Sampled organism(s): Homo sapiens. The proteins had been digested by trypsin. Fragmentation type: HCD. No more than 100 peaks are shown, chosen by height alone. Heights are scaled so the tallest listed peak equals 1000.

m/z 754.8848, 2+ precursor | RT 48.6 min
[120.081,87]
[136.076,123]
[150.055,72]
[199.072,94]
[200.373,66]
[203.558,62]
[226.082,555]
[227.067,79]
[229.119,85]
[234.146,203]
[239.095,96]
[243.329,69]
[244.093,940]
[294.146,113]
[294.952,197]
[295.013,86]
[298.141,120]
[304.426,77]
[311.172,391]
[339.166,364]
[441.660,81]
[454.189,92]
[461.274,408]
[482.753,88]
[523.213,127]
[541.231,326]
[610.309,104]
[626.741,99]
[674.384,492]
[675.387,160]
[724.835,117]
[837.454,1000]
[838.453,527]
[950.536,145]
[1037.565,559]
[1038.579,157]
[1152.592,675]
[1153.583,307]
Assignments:
| m/z | ion |
|---|---|
| 136.076 | imm Y |
| 226.082 | b2-H2O |
| 227.067 | b2-NH3 |
| 229.119 | int ID |
| 234.146 | y2 |
| 244.093 | b2 |
| 339.166 | b3-H2O |
| 461.274 | y4 |
| 541.231 | b5-H2O |
| 674.384 | y6 |
| 675.387 | y6 M+1 |
| 837.454 | y7 |
| 838.453 | y7 M+1 |
| 950.536 | y8 |
| 1037.565 | y9 |
| 1152.592 | y10 |
Call: ENIDSLYNVNLSK
Conf.: confident, 99%
Runners-up: n/a
Formula: C65H105N17O24
Intensity explained: 71%
From protein: Epithelial sodium channel subunit delta (SCNN1D, P51172)
Taxon: Homo sapiens
Neutral mass: 1507.755 Da
Order taken from the database: E1-N2, N8-V9, N10-L11, S12-K13